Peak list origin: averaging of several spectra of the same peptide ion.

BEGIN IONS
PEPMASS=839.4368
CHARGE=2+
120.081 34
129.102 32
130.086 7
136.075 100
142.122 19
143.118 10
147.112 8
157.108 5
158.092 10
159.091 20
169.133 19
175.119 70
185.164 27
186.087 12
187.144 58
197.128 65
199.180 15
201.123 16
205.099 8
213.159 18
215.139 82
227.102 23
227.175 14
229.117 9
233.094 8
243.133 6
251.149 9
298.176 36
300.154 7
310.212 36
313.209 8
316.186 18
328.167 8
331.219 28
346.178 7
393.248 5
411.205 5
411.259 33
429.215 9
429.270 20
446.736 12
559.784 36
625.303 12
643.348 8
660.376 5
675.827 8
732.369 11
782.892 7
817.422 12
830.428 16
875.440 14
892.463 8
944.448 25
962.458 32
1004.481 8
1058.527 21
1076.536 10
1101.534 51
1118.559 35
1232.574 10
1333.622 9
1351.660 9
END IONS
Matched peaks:
m/z 157.108: y1-H2O
m/z 158.092: y1-NH3
m/z 175.119: y1
m/z 187.144: a2
m/z 197.128: b2-H2O
m/z 201.123: int SI
m/z 205.099: int TM-CO
m/z 215.139: b2
m/z 227.102: int PE
m/z 233.094: int TM
m/z 243.133: int IE
m/z 298.176: int TLT-H2O
m/z 310.212: b3-H2O
m/z 313.209: y2-H2O
m/z 316.186: int TLT
m/z 328.167: int LTM-H2O
m/z 331.219: y2
m/z 346.178: int LTM
m/z 411.259: b4-H2O
m/z 429.270: b4
m/z 446.736: y7(2+)
m/z 559.784: y9(2+)
m/z 625.303: y10(2+)
m/z 643.348: y5-NH3
m/z 660.376: y5
m/z 675.827: y11(2+)
m/z 732.369: y12(2+)
m/z 782.892: y13(2+)
m/z 830.428: precursor-H2O(2+)
m/z 875.440: y7-NH3
m/z 892.463: y7
m/z 1004.481: y8-NH3
m/z 1101.534: y9-NH3
m/z 1118.559: y9
m/z 1232.574: y10-NH3
m/z 1333.622: y11-NH3
First choice: LTLTMPETMSIERR 99%
Mods: none
Theoretical neutral mass: 1676.8590 Da
Matched intensity: 62%
Taxon: Escherichia coli
Order not fixed by the main ion series: P6-E7, T8-M9, S10-E12

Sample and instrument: The specimen is from Escherichia coli. For these spectra the fragmentation method was HCD.